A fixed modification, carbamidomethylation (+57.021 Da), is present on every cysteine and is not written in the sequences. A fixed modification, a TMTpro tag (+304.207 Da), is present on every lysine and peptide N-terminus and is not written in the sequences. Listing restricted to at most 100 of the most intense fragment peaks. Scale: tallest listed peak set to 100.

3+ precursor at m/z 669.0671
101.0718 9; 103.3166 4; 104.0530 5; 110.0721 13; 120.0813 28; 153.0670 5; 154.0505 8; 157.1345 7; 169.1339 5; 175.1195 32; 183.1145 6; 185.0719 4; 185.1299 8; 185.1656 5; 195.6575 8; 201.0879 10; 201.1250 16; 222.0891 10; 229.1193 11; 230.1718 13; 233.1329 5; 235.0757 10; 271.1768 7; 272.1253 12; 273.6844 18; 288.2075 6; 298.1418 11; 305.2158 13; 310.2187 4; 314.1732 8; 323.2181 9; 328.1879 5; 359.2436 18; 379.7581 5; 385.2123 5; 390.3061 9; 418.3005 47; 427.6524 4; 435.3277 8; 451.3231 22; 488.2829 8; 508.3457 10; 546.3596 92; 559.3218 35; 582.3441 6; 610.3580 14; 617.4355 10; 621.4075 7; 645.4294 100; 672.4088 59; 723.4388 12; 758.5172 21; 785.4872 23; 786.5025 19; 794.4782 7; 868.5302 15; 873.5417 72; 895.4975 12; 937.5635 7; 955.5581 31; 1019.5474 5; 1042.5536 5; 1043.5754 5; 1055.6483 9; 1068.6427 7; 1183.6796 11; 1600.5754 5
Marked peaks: 101.0718 imm. Q, 104.0530 imm. M, 157.1345 internal LA-CO, 175.1195 y1, 183.1145 internal IS-H2O, 185.1299 internal LA, 201.0879 internal AE, 201.1250 internal IS, 229.1193 internal ID, 235.0757 internal SM(ox), 271.1768 y2-NH3, 272.1253 internal AEA, 288.2075 y2, 305.2158 whole tag, 314.1732 internal LAE, 328.1879 y6-NH3²⁺, 359.2436 y3, 385.2123 internal LAEA, 390.3061 a1, 418.3005 b1, 488.2829 y4, 546.3596 b2, 559.3218 y5, 617.4355 a3, 645.4294 b3, 672.4088 y6, 758.5172 b4, 785.4872 y7, 868.5302 y8-CH4SO, 873.5417 b5, 955.5581 y9-CH4SO, 1019.5474 y9, 1055.6483 b7-H2O, 1068.6427 y10-CH4SO, 1183.6796 y11-CH4SO
Assignment: IQVIDISM(ox)ILAEAIR
P(correct): 0.99
Modified residues: oxidation on M8
Chemical formula: C83[13C]7H158N20[15N]2O26S
Mass error: +9.0 ppm
Intensity explained: 71%
Residues the ladder does not order: S7-M8

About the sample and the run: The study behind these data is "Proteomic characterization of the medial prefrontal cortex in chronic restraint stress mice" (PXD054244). This sample is of Mus musculus origin. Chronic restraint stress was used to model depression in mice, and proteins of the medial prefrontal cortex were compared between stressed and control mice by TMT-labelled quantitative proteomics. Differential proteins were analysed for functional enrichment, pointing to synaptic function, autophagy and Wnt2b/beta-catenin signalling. Experimental condition: material: medial prefrontal cortex. Protein digestion was performed with trypsin. Instrument for these spectra: Orbitrap Fusion Lumos.